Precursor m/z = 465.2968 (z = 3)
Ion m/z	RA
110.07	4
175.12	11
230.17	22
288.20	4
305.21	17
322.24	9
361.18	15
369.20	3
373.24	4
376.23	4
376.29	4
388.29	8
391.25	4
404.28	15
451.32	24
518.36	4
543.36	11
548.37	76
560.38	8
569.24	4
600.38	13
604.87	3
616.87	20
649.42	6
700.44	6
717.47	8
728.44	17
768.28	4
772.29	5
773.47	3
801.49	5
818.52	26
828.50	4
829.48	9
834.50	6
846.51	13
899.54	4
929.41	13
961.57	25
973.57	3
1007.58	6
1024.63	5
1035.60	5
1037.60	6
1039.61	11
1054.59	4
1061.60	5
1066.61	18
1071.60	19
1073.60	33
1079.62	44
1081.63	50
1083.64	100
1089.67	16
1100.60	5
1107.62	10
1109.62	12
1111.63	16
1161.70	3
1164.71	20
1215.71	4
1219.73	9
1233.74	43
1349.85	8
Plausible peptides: {"[TMTpro]-VRGQTPK[TMTpro]": "99%"}
PTMs: a TMTpro tag on the N-terminus and a TMTpro tag on K7; Elemental formula: C49[13C]14H110N14[15N]4O16; Calculated monoisotopic mass: 1392.8698 Da; Order not shown by the fragments: G3-Q4
Fragment matches:
y1 451.32
y2 548.37
y3 649.42
y5 834.50
b1 404.28
b2 560.38
b4^2 373.24
b5 846.51
y6-NH3 973.57
b2-NH3 543.36
b3-NH3 600.38
b4-NH3 728.44
b5-H2O 828.50
b5-NH3 829.48
a1 376.29
a5 818.52
intact tag 305.21

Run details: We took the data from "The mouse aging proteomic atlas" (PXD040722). This one is from Mus musculus. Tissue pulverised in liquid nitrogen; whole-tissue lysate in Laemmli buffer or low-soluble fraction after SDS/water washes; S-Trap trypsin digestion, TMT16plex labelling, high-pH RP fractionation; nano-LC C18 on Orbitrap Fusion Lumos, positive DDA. Sample conditions: strain: C57BL/6J; genotype: wild type; mixed in run: ages 6, 15, 24 and 30 months. The peptides come from proteins digested with trypsin. Instrument for these spectra: Orbitrap Fusion Lumos.